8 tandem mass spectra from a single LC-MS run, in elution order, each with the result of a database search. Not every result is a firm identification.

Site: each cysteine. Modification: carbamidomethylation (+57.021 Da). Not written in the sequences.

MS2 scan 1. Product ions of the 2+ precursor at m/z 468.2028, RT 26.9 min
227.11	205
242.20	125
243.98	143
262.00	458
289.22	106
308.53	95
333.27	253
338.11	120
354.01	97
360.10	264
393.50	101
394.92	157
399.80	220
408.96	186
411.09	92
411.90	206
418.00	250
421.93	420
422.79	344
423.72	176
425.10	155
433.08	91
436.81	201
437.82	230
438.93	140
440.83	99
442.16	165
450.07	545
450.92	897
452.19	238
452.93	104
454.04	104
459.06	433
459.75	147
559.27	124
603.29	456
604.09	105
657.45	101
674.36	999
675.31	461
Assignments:
289.22,y2
360.10,y3
603.29,y5
674.36,y6
262.00,b2
333.27,b3
243.98,b2-H2O
559.27,b5-NH3
459.06,parent-H2O++
675.31,y6 M+1
ID: TCANEANR
Match probability: 0.75
Runners-up: anything else [0.25]

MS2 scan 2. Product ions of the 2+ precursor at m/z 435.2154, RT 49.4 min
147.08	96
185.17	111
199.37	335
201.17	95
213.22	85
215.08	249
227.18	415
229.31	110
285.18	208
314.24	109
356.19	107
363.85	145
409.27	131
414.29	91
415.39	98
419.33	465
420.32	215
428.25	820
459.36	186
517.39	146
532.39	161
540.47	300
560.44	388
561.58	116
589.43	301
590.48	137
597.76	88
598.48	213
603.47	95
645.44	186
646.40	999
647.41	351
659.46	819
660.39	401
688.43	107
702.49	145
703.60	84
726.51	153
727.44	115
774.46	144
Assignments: no ion series assigned
ID: no confident match

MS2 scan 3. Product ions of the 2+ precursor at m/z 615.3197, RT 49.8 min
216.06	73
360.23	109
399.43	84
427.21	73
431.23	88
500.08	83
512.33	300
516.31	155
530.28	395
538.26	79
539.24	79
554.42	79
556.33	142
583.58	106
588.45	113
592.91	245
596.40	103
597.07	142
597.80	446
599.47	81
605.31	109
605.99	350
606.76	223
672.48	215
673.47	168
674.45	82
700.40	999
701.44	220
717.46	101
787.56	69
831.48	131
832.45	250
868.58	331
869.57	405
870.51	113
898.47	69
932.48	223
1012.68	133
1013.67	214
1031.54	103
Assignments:
700.40,y6
831.48,y7
932.48,y8
1031.54,y9
516.31,y9++
399.43,b4
530.28,b5
512.33,b5-H2O
605.99,parent-H2O++
701.44,y6 M+1
ID: VVVTMPDNQAR
Match probability: 0.80
Runners-up: anything else [0.20]

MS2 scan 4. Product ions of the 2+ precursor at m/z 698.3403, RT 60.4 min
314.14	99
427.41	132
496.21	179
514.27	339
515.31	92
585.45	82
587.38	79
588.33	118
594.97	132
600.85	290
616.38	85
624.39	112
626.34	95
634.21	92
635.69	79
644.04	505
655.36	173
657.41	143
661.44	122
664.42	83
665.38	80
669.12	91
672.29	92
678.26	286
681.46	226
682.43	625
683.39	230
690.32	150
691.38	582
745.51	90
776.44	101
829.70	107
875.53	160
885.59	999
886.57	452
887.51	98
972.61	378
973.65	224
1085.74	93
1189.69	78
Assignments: no ion series assigned
ID: unidentified

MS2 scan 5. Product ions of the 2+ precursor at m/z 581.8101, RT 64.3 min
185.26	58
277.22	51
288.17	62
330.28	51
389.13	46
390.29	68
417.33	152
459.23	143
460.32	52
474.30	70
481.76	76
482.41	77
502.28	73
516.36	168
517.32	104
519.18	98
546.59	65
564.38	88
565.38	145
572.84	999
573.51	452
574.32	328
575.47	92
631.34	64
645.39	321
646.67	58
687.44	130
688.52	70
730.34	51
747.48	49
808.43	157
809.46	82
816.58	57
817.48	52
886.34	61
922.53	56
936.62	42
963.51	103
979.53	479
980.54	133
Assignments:
389.13,y3
574.32,y5
687.44,y6
816.58,y7
963.51,y8
482.41,y8++
330.28,b3-NH3
459.23,b4-NH3
886.34,b8-NH3
572.84,parent-H2O++
460.32,b4-NH3 M+1
575.47,y5 M+1
688.52,y6 M+1
ID: QAFELGQEIK
Match probability: 0.95
Modified residues: none
Mass error: +2.3 ppm
Cleavages seen: 5 of 9
Protein's organism: Myxococcus xanthus
Stretches of unproven order: Q1-A2, G6-Q7, E8-K10

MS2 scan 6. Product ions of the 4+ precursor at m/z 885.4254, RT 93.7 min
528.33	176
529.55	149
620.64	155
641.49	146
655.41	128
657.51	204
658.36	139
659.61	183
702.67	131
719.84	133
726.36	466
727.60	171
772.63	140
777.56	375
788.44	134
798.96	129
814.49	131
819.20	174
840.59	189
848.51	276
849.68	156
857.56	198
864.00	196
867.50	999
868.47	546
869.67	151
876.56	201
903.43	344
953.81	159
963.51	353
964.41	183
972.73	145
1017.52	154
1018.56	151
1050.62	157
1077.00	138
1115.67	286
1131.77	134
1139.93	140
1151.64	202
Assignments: no ion series assigned
ID: unknown

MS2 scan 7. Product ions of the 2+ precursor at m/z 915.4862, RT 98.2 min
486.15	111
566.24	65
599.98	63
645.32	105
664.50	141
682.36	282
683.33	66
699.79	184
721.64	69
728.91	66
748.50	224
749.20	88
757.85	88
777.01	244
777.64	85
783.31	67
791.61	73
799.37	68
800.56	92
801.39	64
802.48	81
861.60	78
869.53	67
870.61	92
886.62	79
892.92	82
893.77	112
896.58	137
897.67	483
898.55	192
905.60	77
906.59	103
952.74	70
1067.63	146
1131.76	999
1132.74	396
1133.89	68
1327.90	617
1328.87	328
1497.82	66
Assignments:
645.32,y6
1131.76,y10
1327.90,y12
664.50,y12++
748.50,y14++
777.01,y15++
869.53,y8-H2O
870.61,y8-NH3
486.15,b5-NH3
682.36,b7-NH3
906.59,parent-H2O++
683.33,b7-NH3 M+1
1132.74,y10 M+1
1328.87,y12 M+1
ID: YNGPAPVPFLEWAAAVK
Match probability: 0.90
Modified residues: none
Mass error: +3.6 ppm
Cleavages seen: 5 of 16
Protein's organism: Myxococcus xanthus
Stretches of unproven order: Y1-N2, P4-A5, P6-V7, P8-E11, W12-K17

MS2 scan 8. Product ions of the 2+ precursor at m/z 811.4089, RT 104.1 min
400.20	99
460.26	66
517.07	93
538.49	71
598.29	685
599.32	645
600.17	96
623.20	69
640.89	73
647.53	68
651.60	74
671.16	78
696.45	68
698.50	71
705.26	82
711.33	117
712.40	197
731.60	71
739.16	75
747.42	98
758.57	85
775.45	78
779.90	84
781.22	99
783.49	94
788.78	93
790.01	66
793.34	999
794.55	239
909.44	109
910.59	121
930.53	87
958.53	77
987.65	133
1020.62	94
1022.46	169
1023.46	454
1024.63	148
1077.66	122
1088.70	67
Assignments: no ion series assigned
ID: unidentified

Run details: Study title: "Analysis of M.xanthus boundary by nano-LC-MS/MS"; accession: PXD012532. The sample under study is from Myxococcus xanthus DK 1622. Proteomics of Myxococcus xanthus colony boundaries formed between wild-type DK1622 and the incompatible immunity mutant ΔMXAN_0049 on agar plates. Cells from the boundary zone are compared with cells from non-boundary interaction zones (DK1622 against DK1622 and ΔMXAN_0049 against ΔMXAN_0049), with three biological replicates each. Proteins were digested with trypsin. Tandem mass spectra were obtained on LTQ Orbitrap Velos by means of CID fragmentation. Fragment masses are of low resolution, good to about 0.5 m/z.